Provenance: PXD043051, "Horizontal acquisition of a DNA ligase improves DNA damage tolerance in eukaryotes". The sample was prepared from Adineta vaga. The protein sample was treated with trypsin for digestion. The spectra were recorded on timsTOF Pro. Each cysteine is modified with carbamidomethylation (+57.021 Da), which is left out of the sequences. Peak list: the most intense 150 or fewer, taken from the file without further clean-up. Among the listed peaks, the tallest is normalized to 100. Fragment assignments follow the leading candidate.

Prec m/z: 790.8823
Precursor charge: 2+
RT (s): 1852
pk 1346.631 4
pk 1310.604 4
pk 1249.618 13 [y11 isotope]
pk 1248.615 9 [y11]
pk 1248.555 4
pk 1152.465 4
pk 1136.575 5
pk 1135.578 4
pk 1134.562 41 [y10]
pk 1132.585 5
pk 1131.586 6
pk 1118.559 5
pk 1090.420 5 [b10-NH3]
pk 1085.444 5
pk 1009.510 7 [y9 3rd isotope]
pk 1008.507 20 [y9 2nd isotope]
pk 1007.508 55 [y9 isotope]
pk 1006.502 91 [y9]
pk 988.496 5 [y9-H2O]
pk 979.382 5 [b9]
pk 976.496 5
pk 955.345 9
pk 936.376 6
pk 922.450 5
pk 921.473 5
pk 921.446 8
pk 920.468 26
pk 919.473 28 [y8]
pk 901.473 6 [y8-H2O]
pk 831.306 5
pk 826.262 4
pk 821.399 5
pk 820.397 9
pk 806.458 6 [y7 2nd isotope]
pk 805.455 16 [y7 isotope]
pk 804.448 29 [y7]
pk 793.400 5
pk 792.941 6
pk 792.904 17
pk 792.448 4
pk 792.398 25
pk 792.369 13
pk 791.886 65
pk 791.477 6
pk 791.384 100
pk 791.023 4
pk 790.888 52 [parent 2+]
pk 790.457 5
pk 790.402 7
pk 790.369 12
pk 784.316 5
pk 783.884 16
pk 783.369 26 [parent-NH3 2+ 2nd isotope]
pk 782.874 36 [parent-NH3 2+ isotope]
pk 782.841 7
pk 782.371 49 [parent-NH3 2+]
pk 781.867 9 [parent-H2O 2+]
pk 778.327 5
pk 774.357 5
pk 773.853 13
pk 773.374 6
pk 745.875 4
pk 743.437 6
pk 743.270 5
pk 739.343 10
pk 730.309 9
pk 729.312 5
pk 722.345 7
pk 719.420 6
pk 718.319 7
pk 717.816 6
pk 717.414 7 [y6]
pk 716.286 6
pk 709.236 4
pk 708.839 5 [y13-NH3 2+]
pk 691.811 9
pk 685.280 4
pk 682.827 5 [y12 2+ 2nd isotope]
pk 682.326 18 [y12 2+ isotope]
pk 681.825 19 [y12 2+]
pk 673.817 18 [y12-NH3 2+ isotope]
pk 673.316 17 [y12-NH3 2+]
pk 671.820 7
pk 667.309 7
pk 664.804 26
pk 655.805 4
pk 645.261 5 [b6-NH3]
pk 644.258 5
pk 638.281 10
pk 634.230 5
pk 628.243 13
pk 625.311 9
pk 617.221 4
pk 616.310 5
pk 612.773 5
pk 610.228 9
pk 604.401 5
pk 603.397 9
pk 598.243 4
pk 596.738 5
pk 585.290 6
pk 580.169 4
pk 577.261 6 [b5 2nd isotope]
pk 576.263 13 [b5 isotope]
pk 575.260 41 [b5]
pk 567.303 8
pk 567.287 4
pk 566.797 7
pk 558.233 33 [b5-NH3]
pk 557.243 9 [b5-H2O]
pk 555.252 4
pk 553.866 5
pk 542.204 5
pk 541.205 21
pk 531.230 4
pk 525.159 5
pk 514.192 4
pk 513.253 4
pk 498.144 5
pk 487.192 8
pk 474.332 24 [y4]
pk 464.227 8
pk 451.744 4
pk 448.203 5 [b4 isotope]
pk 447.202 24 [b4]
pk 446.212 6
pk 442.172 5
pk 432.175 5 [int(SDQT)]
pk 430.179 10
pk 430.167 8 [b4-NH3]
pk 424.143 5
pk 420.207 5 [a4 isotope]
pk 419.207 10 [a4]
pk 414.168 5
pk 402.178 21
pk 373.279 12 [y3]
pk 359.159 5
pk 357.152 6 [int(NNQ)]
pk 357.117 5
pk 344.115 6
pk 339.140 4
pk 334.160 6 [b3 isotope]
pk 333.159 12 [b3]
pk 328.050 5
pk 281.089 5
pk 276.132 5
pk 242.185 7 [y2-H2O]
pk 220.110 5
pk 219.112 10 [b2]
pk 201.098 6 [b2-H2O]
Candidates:
- FANNQSDSDQTIIK	confident
Modified residues: none | Calculated mass: 1579.7478 Da | Cleavages seen: 10 of 13 | Specificity: one end was not made by the enzyme